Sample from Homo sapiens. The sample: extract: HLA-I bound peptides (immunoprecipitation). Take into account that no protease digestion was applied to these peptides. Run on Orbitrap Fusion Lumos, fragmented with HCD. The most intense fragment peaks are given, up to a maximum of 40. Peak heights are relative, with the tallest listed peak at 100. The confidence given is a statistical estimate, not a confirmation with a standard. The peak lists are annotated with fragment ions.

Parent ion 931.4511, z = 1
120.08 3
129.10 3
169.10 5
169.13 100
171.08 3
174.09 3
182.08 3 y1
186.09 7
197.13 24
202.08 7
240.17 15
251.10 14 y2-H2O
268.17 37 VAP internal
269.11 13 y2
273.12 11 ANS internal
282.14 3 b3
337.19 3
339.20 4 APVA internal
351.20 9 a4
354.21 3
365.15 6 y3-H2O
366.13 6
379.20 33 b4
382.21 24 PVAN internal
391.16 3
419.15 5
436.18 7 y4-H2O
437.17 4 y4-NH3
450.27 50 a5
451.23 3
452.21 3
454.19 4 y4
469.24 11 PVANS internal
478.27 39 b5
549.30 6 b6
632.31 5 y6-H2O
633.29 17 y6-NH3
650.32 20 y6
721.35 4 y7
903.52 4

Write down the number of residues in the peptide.
Residue count: 9.

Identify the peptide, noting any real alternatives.
(-17.03)-QVAPVANSY
How sure: very high, 99%

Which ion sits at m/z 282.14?
The ion observed at m/z 282.14 is b3. It represents the first 3 residues (QVA), charge 1+.

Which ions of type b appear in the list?
b3, b4, b5 and b6.

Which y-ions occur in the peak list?
y1, y2, y4, y6 and y7.

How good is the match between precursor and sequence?
Since the calculated m/z is 931.4520, the error works out to -0.9 ppm.